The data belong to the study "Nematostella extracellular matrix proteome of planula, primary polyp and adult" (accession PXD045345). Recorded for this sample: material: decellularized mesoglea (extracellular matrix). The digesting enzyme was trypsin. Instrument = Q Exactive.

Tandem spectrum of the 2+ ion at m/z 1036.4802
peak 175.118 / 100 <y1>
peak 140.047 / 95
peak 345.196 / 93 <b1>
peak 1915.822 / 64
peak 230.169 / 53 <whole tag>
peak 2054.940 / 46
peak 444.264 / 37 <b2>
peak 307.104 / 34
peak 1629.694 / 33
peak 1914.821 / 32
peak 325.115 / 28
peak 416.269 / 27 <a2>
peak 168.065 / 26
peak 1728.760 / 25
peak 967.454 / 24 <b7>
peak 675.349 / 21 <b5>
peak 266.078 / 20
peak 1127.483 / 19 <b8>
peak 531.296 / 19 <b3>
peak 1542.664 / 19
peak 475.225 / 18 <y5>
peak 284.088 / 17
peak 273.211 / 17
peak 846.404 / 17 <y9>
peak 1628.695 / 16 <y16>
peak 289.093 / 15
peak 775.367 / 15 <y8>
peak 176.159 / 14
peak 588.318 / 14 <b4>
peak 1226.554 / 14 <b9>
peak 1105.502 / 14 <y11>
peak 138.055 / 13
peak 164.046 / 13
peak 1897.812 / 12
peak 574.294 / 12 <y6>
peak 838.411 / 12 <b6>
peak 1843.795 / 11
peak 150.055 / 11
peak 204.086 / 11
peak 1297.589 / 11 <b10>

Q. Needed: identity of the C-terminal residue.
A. Residue: arginine (R).

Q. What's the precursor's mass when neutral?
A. Subtract 1.00728 from the m/z and multiply the result by 2: 2070.946 Da.

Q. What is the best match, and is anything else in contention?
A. [+229.1629]-DVSGSYEC[+57.0215]VASNVGGADR
Match probability: 99%
Lower-ranked matches: none found

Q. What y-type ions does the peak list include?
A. y1, y5, y6, y8, y9, y11 and y16.

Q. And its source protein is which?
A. protein-tyrosine-phosphatase (NEMVEDRAFT_v1g205787, A7S2I3), residues 483 to 500.

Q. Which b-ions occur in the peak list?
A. b1, b2, b3, b4, b5, b6, b7, b8, b9 and b10.

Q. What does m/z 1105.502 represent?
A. The identity of the m/z 1105.502 peak is y11: the last 11 residues (CVASNVGGADR), charge 1+.